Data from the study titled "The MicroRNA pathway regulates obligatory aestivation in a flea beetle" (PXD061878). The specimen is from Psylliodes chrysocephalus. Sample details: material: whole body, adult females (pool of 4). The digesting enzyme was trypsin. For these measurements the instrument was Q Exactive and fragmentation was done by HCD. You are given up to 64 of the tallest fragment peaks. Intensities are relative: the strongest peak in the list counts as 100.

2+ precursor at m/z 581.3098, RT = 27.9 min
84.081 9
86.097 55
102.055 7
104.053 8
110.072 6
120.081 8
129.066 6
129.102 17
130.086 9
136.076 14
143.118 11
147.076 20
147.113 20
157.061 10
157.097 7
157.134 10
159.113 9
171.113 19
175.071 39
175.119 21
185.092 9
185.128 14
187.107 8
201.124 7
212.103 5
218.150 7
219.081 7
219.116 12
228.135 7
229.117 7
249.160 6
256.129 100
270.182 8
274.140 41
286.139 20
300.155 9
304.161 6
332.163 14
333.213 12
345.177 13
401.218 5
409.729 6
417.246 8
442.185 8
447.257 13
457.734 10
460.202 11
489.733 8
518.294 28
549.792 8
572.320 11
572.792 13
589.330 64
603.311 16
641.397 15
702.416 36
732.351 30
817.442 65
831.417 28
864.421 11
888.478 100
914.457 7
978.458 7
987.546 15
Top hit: SSVADIAANSVK - confident, 99%
PTMs: none
Formula: C48H84N14O19
Calculated mass: 1160.6037 Da
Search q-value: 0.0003
Residues the ladder does not order: S10-V11
Fragment annotation:
y1 147.113
y3 333.213
y4 447.257
y5 518.294
y6 589.330
y7 702.416
y8 817.442
y9 888.478
y10 987.546
b2 175.071
b3 274.140
b4 345.177
b5 460.202
y1-H2O 129.102
y1-NH3 130.086
b2-H2O 157.061
b3-H2O 256.129
a2 147.076
precursor-NH3++ 572.792
int VA-CO 143.118
int SV-CO 159.113
int VA 171.113
int SV 187.107
int DI-CO 201.124
int DI 229.117
int VAD 286.139
int ADI 300.155
K-NH3 immonium 84.081
L/I immonium 86.097
Probably mixed in: LAM[+15.9949]VEADLER/2 at m/z 581.79, with y1 175.119, b2 185.128, y2 304.161, b3 332.163, y3 417.246, y5 603.311, y6 732.351, y7 831.417, y8 978.458